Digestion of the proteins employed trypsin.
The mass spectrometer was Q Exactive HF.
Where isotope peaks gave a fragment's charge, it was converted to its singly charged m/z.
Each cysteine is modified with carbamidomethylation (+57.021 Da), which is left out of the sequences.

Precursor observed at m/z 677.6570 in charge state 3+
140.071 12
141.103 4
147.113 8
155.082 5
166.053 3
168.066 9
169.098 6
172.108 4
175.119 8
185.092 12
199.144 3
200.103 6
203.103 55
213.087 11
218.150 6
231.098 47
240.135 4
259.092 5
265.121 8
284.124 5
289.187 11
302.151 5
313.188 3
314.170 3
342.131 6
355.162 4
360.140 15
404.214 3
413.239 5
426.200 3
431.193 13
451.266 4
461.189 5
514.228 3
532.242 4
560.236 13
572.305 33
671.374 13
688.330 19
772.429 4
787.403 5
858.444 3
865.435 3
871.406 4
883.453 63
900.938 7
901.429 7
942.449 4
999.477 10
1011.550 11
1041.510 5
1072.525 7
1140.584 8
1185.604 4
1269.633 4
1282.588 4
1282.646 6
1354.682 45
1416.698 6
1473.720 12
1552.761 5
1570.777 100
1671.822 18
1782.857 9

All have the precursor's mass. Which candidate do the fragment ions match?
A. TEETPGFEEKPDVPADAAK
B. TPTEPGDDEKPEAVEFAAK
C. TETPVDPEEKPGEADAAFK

Which one? A, TEETPGFEEKPDVPADAAK.

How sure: very high
Fragment annotation: [(141.103, "internal PA-CO"), (147.113, "y1"), (155.082, "internal PG"), (169.098, "internal PA"), (203.103, "a2"), (213.087, "b2-H2O"), (218.150, "y2"), (231.098, "b2"), (259.092, "internal EE"), (284.124, "internal PAD"), (289.187, "y3"), (302.151, "internal PGF"), (342.131, "b3-H2O"), (355.162, "internal PADA"), (360.140, "b3"), (404.214, "y4"), (426.200, "internal PADAA"), (431.193, "internal PGFE"), (461.189, "b4"), (560.236, "internal PGFEE"), (572.305, "y6"), (671.374, "y7"), (688.330, "internal PGFEEK"), (865.435, "y9-H2O"), (883.453, "y9"), (900.938, "y17^2"), (1011.550, "y10"), (1140.584, "y11"), (1269.633, "y12"), (1416.698, "y13"), (1473.720, "y14"), (1552.761, "y15-H2O"), (1570.777, "y15"), (1671.822, "y16"), (1782.857, "y17-H2O")]